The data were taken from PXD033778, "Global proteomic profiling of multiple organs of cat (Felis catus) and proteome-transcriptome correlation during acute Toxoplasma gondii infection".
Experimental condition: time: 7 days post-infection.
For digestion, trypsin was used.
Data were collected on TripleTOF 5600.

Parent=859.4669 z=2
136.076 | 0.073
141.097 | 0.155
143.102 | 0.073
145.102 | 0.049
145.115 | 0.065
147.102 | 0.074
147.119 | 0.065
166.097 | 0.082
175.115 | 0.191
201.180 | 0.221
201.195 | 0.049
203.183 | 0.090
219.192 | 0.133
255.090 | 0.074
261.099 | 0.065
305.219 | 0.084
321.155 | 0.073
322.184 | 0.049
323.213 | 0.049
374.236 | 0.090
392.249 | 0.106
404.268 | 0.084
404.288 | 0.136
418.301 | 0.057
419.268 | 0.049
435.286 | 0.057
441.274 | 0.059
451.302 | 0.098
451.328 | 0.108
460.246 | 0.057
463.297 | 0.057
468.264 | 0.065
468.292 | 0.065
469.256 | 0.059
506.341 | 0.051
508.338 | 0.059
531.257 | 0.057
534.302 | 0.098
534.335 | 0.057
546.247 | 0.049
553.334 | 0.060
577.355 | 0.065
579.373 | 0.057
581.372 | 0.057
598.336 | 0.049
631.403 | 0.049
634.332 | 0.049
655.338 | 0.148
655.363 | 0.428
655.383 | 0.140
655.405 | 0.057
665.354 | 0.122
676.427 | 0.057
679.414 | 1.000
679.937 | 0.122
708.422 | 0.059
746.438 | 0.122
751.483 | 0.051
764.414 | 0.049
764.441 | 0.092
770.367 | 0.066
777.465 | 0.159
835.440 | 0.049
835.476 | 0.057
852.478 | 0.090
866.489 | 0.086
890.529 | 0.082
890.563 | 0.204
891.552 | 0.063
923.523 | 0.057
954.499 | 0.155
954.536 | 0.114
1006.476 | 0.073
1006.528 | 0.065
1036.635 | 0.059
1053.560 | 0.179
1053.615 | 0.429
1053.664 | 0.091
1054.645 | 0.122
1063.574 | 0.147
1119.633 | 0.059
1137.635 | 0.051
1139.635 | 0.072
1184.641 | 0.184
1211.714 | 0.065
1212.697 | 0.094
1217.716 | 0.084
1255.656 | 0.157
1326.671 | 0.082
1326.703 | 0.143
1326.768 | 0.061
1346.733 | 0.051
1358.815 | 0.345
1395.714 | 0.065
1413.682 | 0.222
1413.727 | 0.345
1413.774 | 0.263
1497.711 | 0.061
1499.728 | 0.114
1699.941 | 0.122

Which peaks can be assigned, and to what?
y5+ = 655.36 | y9+ = 1053.56 | y11+ = 1255.66 | y8+ = 954.50 | y12-NH3++ = 655.34 | b8+ = 1063.57 | y12+ = 1326.70 | b4+ = 665.35 | b1+ = 392.25 | b5+ = 764.44 | imm. Y = 136.08 | y2-NH3+ = 321.16 | b6+ = 835.48 | a2+ = 435.29 | y4+ = 598.34

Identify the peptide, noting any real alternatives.
[iTRAQ8plex]-SAAMVALDGFIYR - 99%